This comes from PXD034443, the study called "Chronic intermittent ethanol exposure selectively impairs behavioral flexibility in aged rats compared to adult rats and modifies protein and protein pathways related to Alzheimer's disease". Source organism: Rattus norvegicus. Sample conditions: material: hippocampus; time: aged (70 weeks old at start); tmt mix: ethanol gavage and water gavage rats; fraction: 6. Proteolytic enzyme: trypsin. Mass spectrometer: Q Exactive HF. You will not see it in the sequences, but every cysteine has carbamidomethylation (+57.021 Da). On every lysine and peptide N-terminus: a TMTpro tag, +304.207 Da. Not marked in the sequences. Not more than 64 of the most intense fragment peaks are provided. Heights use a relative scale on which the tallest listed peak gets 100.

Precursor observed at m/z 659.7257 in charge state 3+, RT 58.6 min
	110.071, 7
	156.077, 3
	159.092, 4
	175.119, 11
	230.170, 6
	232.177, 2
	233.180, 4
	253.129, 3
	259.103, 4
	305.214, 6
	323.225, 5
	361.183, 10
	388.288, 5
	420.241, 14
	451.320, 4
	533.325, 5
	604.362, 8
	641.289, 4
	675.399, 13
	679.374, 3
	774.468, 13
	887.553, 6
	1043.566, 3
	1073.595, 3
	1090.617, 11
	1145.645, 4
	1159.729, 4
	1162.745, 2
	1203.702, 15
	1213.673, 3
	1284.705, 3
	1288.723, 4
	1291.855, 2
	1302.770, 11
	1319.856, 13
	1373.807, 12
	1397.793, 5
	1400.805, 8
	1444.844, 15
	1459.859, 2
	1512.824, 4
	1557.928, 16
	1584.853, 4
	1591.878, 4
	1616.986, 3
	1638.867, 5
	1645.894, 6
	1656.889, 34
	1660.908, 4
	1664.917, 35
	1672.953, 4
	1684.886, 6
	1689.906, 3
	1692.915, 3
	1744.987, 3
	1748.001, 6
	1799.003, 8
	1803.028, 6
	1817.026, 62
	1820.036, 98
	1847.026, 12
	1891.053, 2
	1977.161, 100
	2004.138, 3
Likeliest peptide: DIAAVIKPAEGER (prob. 99%)
Explained intensity: 42% | Bond coverage: 9 of 12 | Protein's organism: Rattus norvegicus | Neutral mass: 1976.155 Da
Marked peaks:
175.119,y(1)
361.183,y(3)
1090.617,y(7)
1203.702,y(8)
1302.770,y(9)
1373.807,y(10)
1444.844,y(11)
1557.928,y(12)
420.241,b(1)
533.325,b(2)
604.362,b(3)
675.399,b(4)
774.468,b(5)
887.553,b(6)
1319.856,b(7)
1616.986,b(10)
641.289,y(6)-17
1073.595,y(7)-17
1291.855,a(7)
1977.161,parent
305.214,intact tag